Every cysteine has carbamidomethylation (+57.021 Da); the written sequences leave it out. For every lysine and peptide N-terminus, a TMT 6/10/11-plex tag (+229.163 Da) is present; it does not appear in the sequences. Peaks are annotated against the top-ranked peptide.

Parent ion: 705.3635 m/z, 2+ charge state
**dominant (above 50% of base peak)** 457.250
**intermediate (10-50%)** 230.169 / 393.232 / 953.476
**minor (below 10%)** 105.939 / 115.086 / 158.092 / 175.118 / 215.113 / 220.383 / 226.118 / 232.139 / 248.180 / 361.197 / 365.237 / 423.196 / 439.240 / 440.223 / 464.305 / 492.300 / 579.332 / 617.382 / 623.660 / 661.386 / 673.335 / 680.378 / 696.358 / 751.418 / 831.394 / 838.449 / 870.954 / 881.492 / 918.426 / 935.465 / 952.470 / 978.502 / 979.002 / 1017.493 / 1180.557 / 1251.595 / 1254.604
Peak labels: y(1)-NH3 (158.092), y(1) (175.118), y(2)-NH3 (215.113), PQ internal (226.118), tag ion (230.169), y(2) (232.139), a(1) (365.237), b(1) (393.232), y(4)-H2O (439.240), y(4)-NH3 (440.223), y(4) (457.250), a(2) (464.305), b(2) (492.300), b(3) (579.332), b(4) (680.378), p-H2O 2+ (696.358), b(5) (751.418), y(8) (831.394), b(6) (838.449), y(9) (918.426), b(7)-H2O (935.465), b(7) (953.476), y(10) (1017.493)
Likeliest peptide: YVSTASDPQGR
Conf.: confident, 99%
Close rivals: none
Modified residues: only the fixed ones
Chemical formula: C57[13C]4H97N16[15N]O21
Calculated monoisotopic mass: 1408.7149 Da
Precursor error: -1.8 ppm
Explained intensity: 87%
Bonds covered: 9 of 10
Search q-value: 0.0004
Observed mass: 1408.712 Da

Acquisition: The sample under study is from Oceanidesulfovibrio marinus. Sample details: run type: fraction series; strain: CS1; material: cells. The proteins had been digested by trypsin. Tandem mass spectra were obtained on Q Exactive Plus by means of HCD fragmentation.